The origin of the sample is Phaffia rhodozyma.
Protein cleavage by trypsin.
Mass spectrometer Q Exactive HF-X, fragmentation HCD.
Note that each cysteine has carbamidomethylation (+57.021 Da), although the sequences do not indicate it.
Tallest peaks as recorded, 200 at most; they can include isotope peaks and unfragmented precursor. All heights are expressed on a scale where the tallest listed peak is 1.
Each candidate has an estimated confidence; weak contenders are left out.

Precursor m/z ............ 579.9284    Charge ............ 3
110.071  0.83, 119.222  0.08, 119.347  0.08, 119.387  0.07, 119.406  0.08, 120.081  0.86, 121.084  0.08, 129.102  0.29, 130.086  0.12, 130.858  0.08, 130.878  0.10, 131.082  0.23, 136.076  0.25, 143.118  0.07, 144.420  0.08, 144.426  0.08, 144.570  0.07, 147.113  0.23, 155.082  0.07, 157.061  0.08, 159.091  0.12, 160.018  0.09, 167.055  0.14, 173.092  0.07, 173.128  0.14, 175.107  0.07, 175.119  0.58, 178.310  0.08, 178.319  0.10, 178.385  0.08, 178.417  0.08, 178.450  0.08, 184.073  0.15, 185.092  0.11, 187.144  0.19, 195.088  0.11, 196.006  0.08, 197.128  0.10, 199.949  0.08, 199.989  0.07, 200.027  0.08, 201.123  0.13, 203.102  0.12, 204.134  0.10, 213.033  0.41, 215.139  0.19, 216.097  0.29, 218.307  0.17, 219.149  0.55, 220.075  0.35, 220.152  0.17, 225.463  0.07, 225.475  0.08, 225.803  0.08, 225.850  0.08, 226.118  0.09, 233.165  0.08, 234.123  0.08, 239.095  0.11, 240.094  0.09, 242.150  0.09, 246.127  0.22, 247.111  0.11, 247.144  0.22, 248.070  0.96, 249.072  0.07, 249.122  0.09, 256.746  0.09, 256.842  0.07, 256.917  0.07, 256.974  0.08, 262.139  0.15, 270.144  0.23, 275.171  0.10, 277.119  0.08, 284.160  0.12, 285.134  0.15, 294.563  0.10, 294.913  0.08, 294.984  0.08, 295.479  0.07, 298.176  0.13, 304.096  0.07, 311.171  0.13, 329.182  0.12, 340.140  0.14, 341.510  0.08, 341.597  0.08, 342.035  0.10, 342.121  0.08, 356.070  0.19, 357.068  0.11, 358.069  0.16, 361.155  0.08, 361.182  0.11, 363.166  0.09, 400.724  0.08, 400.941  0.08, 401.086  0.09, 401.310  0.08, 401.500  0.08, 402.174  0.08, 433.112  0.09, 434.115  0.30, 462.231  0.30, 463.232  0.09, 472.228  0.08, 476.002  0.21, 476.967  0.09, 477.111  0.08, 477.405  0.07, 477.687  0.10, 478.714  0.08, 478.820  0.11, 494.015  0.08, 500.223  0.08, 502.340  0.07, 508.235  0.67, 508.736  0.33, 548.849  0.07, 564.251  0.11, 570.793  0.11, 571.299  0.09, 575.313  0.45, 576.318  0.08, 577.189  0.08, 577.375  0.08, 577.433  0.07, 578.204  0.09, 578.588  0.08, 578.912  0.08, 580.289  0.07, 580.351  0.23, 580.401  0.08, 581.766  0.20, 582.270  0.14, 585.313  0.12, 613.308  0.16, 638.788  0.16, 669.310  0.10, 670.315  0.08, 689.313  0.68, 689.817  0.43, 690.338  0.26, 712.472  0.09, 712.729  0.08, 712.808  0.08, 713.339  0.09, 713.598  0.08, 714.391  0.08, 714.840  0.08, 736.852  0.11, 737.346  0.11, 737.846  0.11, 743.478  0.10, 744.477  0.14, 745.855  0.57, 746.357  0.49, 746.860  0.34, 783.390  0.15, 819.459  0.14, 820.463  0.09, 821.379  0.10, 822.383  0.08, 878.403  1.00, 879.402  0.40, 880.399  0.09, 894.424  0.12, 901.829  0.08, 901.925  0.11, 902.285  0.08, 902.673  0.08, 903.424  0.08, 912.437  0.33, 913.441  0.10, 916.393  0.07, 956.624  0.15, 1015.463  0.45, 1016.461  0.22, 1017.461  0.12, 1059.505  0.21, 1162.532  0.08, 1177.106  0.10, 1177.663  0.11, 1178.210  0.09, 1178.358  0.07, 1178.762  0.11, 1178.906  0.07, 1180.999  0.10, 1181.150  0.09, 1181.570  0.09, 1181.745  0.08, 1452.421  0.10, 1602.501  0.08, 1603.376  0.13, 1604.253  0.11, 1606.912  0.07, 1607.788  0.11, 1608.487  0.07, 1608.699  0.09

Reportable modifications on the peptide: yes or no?
No, there is none to report.

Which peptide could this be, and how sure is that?
SCLTNFHGMDITADR 99%

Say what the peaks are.
110.071: immonium H, 120.081: immonium F, 121.084: immonium F isotope, 155.082: internal TA-H2O, 173.092: internal TA, 175.119: y1, 187.144: internal LT-CO, 195.088: internal HG, 197.128: internal LT-H2O, 215.139: internal LT, 216.097: internal TN, 220.075: a2, 248.070: b2, 249.072: b2 isotope, 285.134: internal FH, 304.096: internal GMD, 311.171: internal LTN-H2O, 329.182: internal LTN, 361.155: b3, 361.182: y3, 363.166: internal TNF, 462.231: y4, 463.232: y4 isotope, 500.223: internal TNFH, 508.235: y9^2+, 508.736: y9^2+ isotope, 575.313: y5, 576.318: y5 isotope, 581.766: y10^2+, 582.270: y10^2+ isotope, 689.313: y12^2+, 689.817: y12^2+ isotope, 690.338: y6, 736.852: y13-H2O^2+, 737.346: y13-NH3^2+, 737.846: y13-NH3^2+ isotope, 745.855: y13^2+, 746.357: y13^2+ isotope, 746.860: y13^2+ 2nd isotope, 821.379: y7, 822.383: y7 isotope, 878.403: y8, 879.402: y8 isotope, 880.399: y8 2nd isotope, 1015.463: y9, 1016.461: y9 isotope, 1017.461: y9 2nd isotope, 1162.532: y10

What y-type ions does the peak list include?
y1, y3, y4, y5, y6, y7, y8, y9, y10, y12 and y13.

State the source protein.
Small ribosomal subunit protein eS1 (RPS1, A0A0F7SNW6), residues 95 to 109.

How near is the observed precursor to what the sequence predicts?
Since the calculated m/z is 579.9276, the error works out to +1.3 ppm.